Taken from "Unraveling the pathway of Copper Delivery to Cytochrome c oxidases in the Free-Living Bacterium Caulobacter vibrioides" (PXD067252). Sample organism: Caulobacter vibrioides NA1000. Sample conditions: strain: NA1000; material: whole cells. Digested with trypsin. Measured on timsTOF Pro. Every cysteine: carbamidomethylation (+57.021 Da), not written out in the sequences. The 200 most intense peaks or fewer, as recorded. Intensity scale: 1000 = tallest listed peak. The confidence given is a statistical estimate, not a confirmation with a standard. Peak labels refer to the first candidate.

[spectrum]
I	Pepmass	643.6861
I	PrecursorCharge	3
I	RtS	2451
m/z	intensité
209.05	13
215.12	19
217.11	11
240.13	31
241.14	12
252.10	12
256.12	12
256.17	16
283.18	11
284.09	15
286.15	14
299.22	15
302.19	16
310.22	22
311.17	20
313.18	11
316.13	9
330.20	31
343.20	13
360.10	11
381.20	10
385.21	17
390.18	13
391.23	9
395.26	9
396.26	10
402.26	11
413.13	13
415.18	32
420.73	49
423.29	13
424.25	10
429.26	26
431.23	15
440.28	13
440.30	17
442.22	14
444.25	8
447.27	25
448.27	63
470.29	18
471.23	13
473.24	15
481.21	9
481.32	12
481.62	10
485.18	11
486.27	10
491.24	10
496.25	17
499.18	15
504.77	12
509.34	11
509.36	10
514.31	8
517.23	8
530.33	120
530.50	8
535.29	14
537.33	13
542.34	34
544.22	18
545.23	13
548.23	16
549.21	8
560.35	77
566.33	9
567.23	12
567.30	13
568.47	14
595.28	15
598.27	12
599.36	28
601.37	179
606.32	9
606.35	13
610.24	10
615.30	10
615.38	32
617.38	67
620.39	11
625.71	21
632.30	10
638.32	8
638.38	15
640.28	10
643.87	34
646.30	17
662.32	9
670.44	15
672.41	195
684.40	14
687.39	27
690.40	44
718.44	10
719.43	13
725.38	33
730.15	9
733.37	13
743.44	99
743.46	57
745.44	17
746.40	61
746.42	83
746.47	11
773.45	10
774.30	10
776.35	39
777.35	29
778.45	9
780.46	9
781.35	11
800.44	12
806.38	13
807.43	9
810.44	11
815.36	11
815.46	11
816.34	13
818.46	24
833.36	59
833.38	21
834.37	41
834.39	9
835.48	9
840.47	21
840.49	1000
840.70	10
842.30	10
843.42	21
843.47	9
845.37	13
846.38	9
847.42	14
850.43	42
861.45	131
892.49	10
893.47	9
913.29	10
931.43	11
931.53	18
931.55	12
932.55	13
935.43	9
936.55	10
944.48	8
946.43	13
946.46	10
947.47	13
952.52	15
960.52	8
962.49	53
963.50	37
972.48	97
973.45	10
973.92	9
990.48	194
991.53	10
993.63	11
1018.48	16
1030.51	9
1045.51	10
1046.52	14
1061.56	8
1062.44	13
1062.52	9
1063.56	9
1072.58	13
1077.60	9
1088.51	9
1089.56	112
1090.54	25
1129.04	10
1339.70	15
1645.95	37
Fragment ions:
530.33  y4
601.37  y5 +A
672.41  y6 +A
743.44  y7 +A
840.49  y8 +P
470.29  y9²⁺ +V
447.27  b4
560.35  b5 +L
617.38  b6 +G
746.42  b7 +E
861.45  b8 +D
431.23  b8²⁺
990.48  b9 +E
1089.56  b10 +V
286.15  y2-H2O
733.37  y14-NH3²⁺
217.11  b2-H2O
330.20  b3-H2O
429.26  b4-H2O
542.34  b5-H2O
599.36  b6-H2O
843.42  b8-H2O
972.48  b9-H2O
962.49  a9
1061.56  a10
311.17  int PAAA
415.18  int LGED
424.25  int PAAAL
963.50  a9 M+1
Top hit: HPLVLGEDEVPAAALLER (prob. 99%)
PTMs: none | Elemental formula: C86H141N23O27 | Calculated mass: 1928.0367 Da | Share of listed intensity explained: 55% | Bond coverage: 11 of 17 | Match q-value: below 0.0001 | Protein match: ATP-dependent nuclease subunit B AddB (addB, A0A0H3CC48) | Position in protein: 439-456 | Observed mass: 1928.036 Da